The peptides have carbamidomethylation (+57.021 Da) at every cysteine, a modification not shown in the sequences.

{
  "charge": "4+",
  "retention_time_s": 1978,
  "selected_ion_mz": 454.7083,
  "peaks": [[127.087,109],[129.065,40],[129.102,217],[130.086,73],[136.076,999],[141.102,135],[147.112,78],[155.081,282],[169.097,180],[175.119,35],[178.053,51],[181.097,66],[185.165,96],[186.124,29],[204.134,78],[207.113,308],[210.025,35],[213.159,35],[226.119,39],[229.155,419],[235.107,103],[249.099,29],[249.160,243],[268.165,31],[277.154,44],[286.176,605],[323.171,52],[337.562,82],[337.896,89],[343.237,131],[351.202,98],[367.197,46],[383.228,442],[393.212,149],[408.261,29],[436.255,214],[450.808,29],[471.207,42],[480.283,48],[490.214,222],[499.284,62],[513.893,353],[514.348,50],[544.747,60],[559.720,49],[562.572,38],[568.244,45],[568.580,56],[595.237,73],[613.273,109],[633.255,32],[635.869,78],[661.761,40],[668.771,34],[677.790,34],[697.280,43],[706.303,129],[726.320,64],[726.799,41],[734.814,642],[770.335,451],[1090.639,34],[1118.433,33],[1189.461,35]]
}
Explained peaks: Y immonium 136.076, y12++ 734.814, y13++ 770.335, y13+++ 513.893, internal YA-CO 207.113, a2 249.160, y12+++ 490.214, y1-H2O 129.102, y11++ 706.303, y9++ 613.273, internal YA 235.107, y3 351.202, y2 204.134, y1 147.112, y1-NH3 130.086, y8++ 544.747, y14+++ isotope 568.580, y14+++ 568.244, b2 277.154, y11+++ 471.207, internal AG 129.065, y10++ 677.790, y2-H2O 186.124
Call: IYAGGEHYRCEEFGK (confidence 99%)
Mods: only the fixed ones | Calculated mass: 1814.8046 Da | Mass error: -0.3 ppm | Cleavages seen: 10 of 14 | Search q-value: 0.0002 | Order not shown by the fragments: Y8-E12

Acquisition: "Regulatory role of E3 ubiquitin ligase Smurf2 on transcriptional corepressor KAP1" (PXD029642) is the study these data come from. Derived from Homo sapiens. The study asks how the E3 ubiquitin ligase SMURF2 binds, ubiquitinates and regulates the transcriptional corepressor KAP1. FLAG-KAP1 was co-expressed in HEK293T cells with wild-type SMURF2, catalytically inactive SMURF2 (CG) or an empty MYC vector. FLAG-KAP1 complexes were immunoprecipitated and analysed by mass spectrometry to define the KAP1 interactome and its ubiquitination. Sample details: strain: HEK293T; material: cells; genotype: FLAG-KAP1 overexpression. Enzyme: trypsin. Acquisition details: instrument Q Exactive, fragmentation HCD.